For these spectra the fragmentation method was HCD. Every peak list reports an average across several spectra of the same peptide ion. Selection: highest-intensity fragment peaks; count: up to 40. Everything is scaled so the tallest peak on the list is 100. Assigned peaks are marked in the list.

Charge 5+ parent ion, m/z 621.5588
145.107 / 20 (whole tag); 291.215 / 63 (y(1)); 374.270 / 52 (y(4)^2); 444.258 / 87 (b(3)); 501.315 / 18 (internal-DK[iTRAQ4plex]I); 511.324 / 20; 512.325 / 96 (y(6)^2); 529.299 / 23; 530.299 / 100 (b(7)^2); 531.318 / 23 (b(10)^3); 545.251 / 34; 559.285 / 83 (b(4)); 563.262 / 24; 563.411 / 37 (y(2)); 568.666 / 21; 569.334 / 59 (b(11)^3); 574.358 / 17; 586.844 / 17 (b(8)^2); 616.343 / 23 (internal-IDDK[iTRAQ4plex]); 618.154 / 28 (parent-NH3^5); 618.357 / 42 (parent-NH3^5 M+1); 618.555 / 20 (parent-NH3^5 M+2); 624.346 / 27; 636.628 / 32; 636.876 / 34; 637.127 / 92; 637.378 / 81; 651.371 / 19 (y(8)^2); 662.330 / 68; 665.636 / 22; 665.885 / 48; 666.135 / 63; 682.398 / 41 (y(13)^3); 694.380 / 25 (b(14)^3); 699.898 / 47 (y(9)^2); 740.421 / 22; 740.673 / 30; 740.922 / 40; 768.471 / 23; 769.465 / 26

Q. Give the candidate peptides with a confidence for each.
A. {"[iTRAQ4plex]-AIDDK[iTRAQ4plex]IDLFK[iTRAQ4plex]NPYDFEAIK[iTRAQ4plex]K[iTRAQ4plex]": "very strong"}

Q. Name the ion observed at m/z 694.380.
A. At m/z 694.380: b(14)^3, corresponding to the first 14 residues (AIDDKIDLFKNPYD), charge 3+.

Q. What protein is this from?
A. Merozoite surface protein 1 (MSP1, Q8I0U8), residues 1547 to 1566.

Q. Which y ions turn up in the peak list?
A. y1, y2, y4, y6, y8, y9 and y13.